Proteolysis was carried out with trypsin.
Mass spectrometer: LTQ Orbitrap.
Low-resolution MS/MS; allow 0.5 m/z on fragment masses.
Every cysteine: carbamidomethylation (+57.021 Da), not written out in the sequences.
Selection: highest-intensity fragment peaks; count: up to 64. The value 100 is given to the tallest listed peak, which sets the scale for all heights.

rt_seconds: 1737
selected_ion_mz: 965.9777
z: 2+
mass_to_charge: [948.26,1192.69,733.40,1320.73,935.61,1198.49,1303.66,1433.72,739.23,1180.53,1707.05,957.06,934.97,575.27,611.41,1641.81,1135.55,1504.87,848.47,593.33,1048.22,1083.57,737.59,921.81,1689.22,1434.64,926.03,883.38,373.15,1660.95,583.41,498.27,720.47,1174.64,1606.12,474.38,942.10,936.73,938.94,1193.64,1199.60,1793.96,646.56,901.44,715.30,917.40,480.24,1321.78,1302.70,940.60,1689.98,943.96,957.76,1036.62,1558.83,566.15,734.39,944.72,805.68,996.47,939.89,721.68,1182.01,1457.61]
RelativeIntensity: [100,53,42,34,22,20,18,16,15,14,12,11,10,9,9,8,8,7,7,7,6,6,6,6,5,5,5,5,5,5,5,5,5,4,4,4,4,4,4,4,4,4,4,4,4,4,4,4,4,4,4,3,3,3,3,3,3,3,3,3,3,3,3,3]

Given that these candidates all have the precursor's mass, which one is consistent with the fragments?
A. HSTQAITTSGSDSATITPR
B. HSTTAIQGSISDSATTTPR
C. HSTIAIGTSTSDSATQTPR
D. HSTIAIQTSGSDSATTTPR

B, which is HSTTAIQGSISDSATTTPR. Count of matched b and y ions: 9 for A, 25 for B, 6 for C and 18 for D.

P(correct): 0.99
Fragment annotation: y3 (373.15), y4 (474.38), b5-H2O (480.24), b5 (498.27), y5 (575.27), a6 (583.41), b6-H2O (593.33), b6 (611.41), y6 (646.56), y7-H2O (715.30), y7 (733.40), y7 13C (734.39), b7 (739.23), y8 (848.47), b9 (883.38), y9-H2O (917.40), y9 (935.61), y9 13C (936.73), p-H2O++ (957.06), b10 (996.47), b11 (1083.57), y11 (1135.55), y12-H2O (1174.64), b12-H2O (1180.53), y12 (1192.69), y12 13C (1193.64), b12 (1198.49), b12 13C (1199.60), y13-H2O (1302.70), y13-NH3 (1303.66), y13 (1320.73), y13 13C (1321.78), y14 (1433.72), y14 13C (1434.64), b15 (1457.61), y15 (1504.87), b16 (1558.83), b17-H2O (1641.81), y17 (1707.05), y18 (1793.96)